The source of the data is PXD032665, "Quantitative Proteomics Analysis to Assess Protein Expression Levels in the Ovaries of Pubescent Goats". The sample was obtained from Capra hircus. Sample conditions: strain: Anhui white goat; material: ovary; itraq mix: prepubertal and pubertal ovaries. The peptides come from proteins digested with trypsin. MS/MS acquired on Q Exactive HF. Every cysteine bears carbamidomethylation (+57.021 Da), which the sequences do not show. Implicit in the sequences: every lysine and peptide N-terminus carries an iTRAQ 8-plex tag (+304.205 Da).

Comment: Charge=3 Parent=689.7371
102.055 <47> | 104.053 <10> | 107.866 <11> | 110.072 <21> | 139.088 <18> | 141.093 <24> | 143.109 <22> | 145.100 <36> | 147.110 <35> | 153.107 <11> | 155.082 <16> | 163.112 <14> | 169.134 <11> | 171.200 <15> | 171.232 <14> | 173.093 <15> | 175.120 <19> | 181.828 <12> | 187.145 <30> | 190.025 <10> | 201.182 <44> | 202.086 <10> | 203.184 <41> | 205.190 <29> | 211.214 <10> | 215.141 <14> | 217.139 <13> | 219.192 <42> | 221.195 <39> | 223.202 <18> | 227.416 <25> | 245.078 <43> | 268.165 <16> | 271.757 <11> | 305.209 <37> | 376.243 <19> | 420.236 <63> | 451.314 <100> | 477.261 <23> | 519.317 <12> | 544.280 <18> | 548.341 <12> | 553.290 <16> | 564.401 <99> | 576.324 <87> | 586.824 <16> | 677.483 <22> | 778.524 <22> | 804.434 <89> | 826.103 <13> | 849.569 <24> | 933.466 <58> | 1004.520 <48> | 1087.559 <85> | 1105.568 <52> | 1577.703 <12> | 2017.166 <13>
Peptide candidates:
* N(deam)GVLDEATIATILK, probability 99%
Modified residues: deamidation on N1; Molecular formula: C78[13C]14H159N21[15N]2O29; Intensity explained: 51%; Bond coverage: 12 of 13; Protein: Serine/threonine-protein kinase OSR1 (OXSR1, A0A8C2PLV4); Position in protein: 116-129; Measured neutral mass: 2066.189 Da; Order taken from the database: L4-D5
Fragment matches: y1 = 451.314; y2 = 564.401; b5 = 804.434; b3 = 576.324; b8-H2O = 1087.559; b1 = 420.236; b6 = 933.466; b8 = 1105.568; b7 = 1004.520; immonium E = 102.055; tag ion = 305.209; y5 = 849.569; b2 = 477.261; y3 = 677.483; y4 = 778.524; a3 = 548.341